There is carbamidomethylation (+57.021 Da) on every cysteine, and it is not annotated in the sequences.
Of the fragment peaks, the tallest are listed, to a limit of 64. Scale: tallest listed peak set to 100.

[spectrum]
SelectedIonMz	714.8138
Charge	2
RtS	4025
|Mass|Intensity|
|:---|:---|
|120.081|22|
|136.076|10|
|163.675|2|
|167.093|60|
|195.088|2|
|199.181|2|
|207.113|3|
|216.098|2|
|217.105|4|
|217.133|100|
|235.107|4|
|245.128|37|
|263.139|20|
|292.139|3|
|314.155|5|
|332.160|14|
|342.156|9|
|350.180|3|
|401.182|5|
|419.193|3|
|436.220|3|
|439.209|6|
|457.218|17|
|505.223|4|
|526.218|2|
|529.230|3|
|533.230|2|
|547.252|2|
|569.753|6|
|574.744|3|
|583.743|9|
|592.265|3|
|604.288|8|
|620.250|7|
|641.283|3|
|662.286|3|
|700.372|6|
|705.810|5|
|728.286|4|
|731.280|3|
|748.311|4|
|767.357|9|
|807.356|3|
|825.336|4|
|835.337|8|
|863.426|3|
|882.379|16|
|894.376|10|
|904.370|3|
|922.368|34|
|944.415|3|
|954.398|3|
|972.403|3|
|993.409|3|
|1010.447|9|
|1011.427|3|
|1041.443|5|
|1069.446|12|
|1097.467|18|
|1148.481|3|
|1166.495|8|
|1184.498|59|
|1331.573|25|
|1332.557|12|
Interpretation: FPSSSSNGTQSSSR [0.45] or something unlisted [0.55]
Precursor neutral mass: 1427.613 Da
Fragment annotation:
* 436.220 = y4
* 1010.447 = y10
* 1097.467 = y11
* 1184.498 = y12
* 641.283 = y13²⁺
* 245.128 = b2
* 332.160 = b3
* 419.193 = b4
* 993.409 = b10
* 547.252 = y5-NH3
* 1166.495 = y12-H2O
* 314.155 = b3-H2O
* 401.182 = b4-H2O
* 217.133 = a2
* 705.810 = precursor-H2O²⁺
* 216.098 = internal QS
* 120.081 = F immonium

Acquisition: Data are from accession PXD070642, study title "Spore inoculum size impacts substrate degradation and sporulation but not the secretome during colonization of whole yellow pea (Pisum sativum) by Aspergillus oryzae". Species in the dataset: Lathyrus oleraceus and Aspergillus oryzae RIB40. Experimental condition: material: aqueous extract of colonized pea; time: 7 days; medium: whole yellow pea (solid-state fermentation). Digestion: trypsin. Measured on Orbitrap Exploris 480.